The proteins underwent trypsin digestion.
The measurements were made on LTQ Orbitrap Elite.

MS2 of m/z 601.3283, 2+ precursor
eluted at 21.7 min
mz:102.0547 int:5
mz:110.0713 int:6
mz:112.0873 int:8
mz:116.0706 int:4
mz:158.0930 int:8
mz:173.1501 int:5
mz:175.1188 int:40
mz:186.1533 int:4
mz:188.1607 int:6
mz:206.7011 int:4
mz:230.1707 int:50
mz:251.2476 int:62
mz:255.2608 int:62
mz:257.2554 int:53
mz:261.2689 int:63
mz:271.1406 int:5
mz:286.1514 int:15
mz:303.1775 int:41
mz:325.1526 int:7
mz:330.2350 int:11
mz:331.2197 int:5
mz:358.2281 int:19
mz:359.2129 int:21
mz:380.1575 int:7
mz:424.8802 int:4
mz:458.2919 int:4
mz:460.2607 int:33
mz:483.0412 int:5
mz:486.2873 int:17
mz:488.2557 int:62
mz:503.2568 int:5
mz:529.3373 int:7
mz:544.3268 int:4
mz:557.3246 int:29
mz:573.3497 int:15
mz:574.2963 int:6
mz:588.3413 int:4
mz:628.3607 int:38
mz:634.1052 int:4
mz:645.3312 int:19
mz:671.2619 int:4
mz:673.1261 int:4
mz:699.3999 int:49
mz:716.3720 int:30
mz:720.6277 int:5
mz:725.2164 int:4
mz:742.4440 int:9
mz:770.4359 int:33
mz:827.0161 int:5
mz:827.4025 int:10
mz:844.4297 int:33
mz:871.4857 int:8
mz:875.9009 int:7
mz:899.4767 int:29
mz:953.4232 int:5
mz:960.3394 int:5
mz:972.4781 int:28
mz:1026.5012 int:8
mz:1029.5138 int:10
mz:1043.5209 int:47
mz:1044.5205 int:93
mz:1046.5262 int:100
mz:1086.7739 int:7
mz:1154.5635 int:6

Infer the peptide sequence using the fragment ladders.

In neutral form, the 2+ precursor at m/z 601.3283 has a mass of 1200.642 Da.

From a start of water plus a proton (19.018), the y ions read from the C-terminal end:
y1 175.1188: +156.1010 = R
y2 303.1775: +128.0587 = Q
y4 503.2568: +200.0793 = a gap, perhaps A + E
y5 574.2963: +71.0395 = A
y6 645.3312: +71.0349 = A
y7 716.3720: +71.0408 = A
y8 844.4297: +128.0577 = Q
End of the y ladder to MH+: 357.22 = Q with the terminal +229.16

Stepping through the b ions from the N-terminus, beginning from a proton (1.007):
b1 358.2281: +357.2208 = Q with the terminal +229.16
b2 486.2873: +128.0592 = Q
b3 557.3246: +71.0373 = A
b4 628.3607: +71.0361 = A
b5 699.3999: +71.0392 = A
b6 770.4359: +71.0360 = A
b7 899.4767: +129.0408 = E
Going from the last b ion to the whole peptide (MH+ minus water): 284.16 = a gap, perhaps Q + R

We match the spectrum to (tmt)-QQAAAAEQR, calculated mass 1200.641 Da.

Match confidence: 99%
Assignments:
immonium E: 102.0547
immonium R-NH3: 112.0873
y(1)-NH3: 158.0930
y(1): 175.1188
tag ion: 230.1707
int QAA: 271.1406
y(2)-NH3: 286.1514
y(2): 303.1775
a(1): 330.2350
b(1): 358.2281
a(2): 458.2919
b(2): 486.2873
y(4): 503.2568
b(3): 557.3246
y(5): 574.2963
b(4): 628.3607
y(6): 645.3312
b(5): 699.3999
y(7): 716.3720
a(6): 742.4440
b(6): 770.4359
y(8)-NH3: 827.4025
y(8): 844.4297
a(7): 871.4857
b(7): 899.4767